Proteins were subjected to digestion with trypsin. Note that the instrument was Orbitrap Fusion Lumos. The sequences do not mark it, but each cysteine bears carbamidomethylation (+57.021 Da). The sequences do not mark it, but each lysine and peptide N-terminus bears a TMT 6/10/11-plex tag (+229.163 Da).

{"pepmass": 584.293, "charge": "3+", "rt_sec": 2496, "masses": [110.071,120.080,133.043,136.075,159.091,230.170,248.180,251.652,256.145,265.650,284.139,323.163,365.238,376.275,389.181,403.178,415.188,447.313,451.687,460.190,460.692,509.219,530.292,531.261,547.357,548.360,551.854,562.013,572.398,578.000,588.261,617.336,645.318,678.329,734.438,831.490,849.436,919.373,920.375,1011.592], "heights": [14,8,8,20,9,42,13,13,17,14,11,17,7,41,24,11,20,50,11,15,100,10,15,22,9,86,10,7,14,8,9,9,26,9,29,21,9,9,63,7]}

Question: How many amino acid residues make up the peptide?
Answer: 10 amino acid residues.

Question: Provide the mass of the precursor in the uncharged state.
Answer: From (m/z − 1.00728) × 3 we get 1749.857 Da.

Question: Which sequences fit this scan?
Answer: YHDCDPWTAK
Probability correct: 0.99

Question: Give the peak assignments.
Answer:
immonium H 110.071
immonium C(cam) 133.043
immonium Y 136.075
immonium W 159.091
whole tag 230.170
PW-CO internal 256.145
b2 2+ 265.650
PW internal 284.139
b3 2+ 323.163
a1 365.238
y1 376.275
b4 2+ 403.178
y2 447.313
b5-H2O 2+ 451.687
b5 2+ 460.692
b6 2+ 509.219
b2 530.292
y3 548.360
b3 645.318
y4 734.438
y5 831.490
b5 920.375

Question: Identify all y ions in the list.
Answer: y1, y2, y3, y4 and y5.